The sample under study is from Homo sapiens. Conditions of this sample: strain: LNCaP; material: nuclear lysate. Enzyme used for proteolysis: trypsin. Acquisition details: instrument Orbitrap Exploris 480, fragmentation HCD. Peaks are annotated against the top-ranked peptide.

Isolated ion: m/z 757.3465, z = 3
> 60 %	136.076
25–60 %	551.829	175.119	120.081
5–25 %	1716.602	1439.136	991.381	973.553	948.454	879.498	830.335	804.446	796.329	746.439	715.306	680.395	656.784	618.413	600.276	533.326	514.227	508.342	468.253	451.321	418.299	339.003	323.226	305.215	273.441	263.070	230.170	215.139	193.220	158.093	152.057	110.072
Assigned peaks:
175.119,y1
600.276,y4
715.306,y5
830.335,y6
656.784,y9++
418.299,b1
680.395,b3
158.093,y1-NH3
120.081,imm. F
136.076,imm. Y
305.215,cleaved tag
Suggested sequence: (tmtpro)-IFDYDYYRDDFYDR
P(correct): 99%
Calculated monoisotopic mass: 2269.0289 Da; Share of listed intensity explained: 52%; Cleavages seen: 7 of 13; Source protein: RNA-binding protein Raly (RALY, Q9UKM9); Residues: 113-126; Species: Homo sapiens; Termini: one end was not made by the enzyme; Residues the ladder does not order: F2-D3, Y4-D5, Y6-R8, F11-D13